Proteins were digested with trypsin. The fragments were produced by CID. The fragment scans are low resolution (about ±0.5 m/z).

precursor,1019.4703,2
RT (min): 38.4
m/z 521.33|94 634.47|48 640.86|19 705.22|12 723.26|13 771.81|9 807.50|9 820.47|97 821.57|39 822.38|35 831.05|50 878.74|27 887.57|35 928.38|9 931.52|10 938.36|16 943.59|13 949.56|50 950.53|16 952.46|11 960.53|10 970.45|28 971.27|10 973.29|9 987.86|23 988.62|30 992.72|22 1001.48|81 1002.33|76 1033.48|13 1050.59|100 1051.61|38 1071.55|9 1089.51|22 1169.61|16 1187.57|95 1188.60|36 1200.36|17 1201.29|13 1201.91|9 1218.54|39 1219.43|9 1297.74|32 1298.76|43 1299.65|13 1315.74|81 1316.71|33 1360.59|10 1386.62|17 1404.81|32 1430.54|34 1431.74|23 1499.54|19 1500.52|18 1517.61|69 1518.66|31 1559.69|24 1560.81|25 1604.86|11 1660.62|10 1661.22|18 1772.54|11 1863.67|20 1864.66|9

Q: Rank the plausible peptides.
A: YTITEDQHTEWISC[+57.0215]VR (prob. 99%)

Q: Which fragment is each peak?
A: 521.33: y(4); 634.47: y(5); 820.47: y(6); 949.56: y(7); 1050.59: y(8); 1187.57: y(9); 1315.74: y(10); 1430.54: y(11); 1559.69: y(12); 1660.62: y(13); 831.05: y(13)^2; 887.57: y(14)^2; 938.36: y(15)^2; 723.26: b(6); 988.62: b(8); 1089.51: b(9); 1218.54: b(10); 1404.81: b(11); 1517.61: b(12); 1604.86: b(13); 1863.67: b(15); 931.52: y(7)-H2O; 1033.48: y(8)-NH3; 1169.61: y(9)-H2O; 878.74: y(14)-H2O^2; 705.22: b(6)-H2O; 970.45: b(8)-H2O; 1071.55: b(9)-H2O; 1386.62: b(11)-H2O; 960.53: a(8); 821.57: y(6) M+1; 950.53: y(7) M+1; 971.27: b(8)-H2O M+1; 1051.61: y(8) M+1; 1188.60: y(9) M+1; 1219.43: b(10) M+1; 1316.71: y(10) M+1; 1431.74: y(11) M+1; 1518.66: b(12) M+1; 1560.81: y(12) M+1; 1864.66: b(15) M+1

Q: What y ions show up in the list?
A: y4, y5, y6, y7, y8, y9, y10, y11, y12, y13, y14 and y15.

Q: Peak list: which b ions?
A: b6, b8, b9, b10, b11, b12, b13 and b15.

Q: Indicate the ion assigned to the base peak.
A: The annotation at m/z 1050.59 is y(8), which stands for the last 8 residues (TEWISCVR), charge 1+.

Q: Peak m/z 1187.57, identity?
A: The ion at m/z 1187.57 is y(9), corresponding to the last 9 residues (HTEWISCVR), charge 1+.